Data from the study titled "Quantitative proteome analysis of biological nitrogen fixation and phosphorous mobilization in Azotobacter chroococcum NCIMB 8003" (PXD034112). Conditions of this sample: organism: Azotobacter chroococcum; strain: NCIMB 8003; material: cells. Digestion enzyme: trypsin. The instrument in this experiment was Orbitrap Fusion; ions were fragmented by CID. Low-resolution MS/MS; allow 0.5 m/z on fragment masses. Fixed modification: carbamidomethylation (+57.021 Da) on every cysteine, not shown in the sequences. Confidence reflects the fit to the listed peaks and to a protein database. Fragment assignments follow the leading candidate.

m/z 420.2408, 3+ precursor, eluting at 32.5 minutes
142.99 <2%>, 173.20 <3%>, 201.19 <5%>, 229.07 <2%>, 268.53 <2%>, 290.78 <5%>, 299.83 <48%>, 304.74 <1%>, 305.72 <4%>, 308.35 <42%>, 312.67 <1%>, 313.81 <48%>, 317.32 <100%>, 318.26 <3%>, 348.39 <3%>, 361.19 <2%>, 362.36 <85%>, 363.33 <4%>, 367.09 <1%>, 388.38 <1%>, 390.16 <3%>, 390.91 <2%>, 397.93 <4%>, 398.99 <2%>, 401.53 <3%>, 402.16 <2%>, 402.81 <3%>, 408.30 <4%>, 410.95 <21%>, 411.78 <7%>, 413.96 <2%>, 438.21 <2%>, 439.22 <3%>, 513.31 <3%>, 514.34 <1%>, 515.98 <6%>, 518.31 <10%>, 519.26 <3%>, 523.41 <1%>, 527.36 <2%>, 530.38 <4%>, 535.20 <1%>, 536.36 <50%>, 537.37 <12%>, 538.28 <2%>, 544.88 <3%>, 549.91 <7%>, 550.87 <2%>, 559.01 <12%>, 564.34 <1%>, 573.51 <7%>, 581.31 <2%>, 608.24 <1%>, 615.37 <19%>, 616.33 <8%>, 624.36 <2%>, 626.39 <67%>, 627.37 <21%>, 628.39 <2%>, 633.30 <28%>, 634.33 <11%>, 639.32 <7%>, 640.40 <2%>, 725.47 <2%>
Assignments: y3 +TYR at 439.22; y4 +P at 536.36; y5 +P at 633.30; y5²⁺ at 317.32; y9²⁺ at 559.01; b5 at 513.31; b6 +I at 626.39; b6²⁺ at 313.81; b7²⁺ +P at 362.36; b8²⁺ +P at 410.95; y4-H2O at 518.31; y5-H2O at 615.37; b5 isotope at 514.34; y4 isotope at 537.37; y5-H2O isotope at 616.33; b6 isotope at 627.37; y5 isotope at 634.33
Putative peptide: AAVRDIPPTYR
P(correct): 0.75
Other contenders: AAVRDLPPTYR 0.20